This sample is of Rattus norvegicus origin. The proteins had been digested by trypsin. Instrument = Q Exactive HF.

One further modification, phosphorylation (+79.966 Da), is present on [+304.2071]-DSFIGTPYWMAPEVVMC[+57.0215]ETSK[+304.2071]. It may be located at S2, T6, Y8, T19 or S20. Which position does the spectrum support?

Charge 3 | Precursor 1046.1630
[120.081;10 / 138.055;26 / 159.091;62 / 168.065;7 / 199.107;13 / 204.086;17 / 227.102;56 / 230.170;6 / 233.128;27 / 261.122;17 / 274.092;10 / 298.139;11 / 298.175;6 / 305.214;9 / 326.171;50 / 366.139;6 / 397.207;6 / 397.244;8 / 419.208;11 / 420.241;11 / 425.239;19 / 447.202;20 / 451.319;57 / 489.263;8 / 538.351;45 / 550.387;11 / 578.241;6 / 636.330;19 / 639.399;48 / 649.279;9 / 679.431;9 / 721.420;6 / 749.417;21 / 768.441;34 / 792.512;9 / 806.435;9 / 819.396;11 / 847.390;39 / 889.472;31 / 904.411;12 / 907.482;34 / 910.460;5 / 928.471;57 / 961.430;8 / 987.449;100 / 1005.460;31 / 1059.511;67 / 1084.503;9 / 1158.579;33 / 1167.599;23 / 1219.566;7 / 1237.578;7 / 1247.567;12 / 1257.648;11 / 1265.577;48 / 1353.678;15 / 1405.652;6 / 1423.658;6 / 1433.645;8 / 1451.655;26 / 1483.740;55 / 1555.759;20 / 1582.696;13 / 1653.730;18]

S2 bears the modification, and the peptide is [+304.2071]-DS[+79.9663]FIGTPYWMAPEVVMC[+57.0215]ETSK[+304.2071]. Modification at S2 explains b4 at 847.390 and b5 at 904.411; modification at T6 does not. The assignment to S2 agrees with b4 at 847.390, b5 at 904.411 and b6 at 1005.460, while the assignment to Y8 does not. For y5 at 928.471, y6 at 1059.511 and y10 at 1483.740, S2 gives a match and placement on T19 gives none.

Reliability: 99%
Ions assigned: 451.319 [y1], 538.351 [y2], 639.399 [y3], 768.441 [y4], 928.471 [y5], 1059.511 [y6], 1158.579 [y7], 1257.648 [y8], 1483.740 [y10], 420.241 [b1], 847.390 [b4], 904.411 [b5], 1005.460 [b6], 1265.577 [b8], 1451.655 [b9], 1582.696 [b10], 1653.730 [b11], 910.460 [y5-H2O], 489.263 [b2-H3PO4], 636.330 [b3-H3PO4], 749.417 [b4-H3PO4], 806.435 [b5-H3PO4], 907.482 [b6-H3PO4], 987.449 [b6-H2O], 1084.503 [b7-H2O], 1167.599 [b8-H3PO4], 1247.567 [b8-H2O], 1353.678 [b9-H3PO4], 1433.645 [b9-H2O], 1555.759 [b11-H3PO4], 819.396 [a4], 1237.578 [a8], 1423.658 [a9], 199.107 [internal TP], 227.102 [internal PE], 233.128 [internal PY-CO], 261.122 [internal PY], 298.139 [internal APE], 326.171 [internal PEV], 397.207 [internal APEV], 425.239 [internal PEVV], 447.202 [internal PYW], 578.241 [internal PYWM], 649.279 [internal PYWMA], 120.081 [imm(F)], 159.091 [imm(W)], 305.214 [whole tag]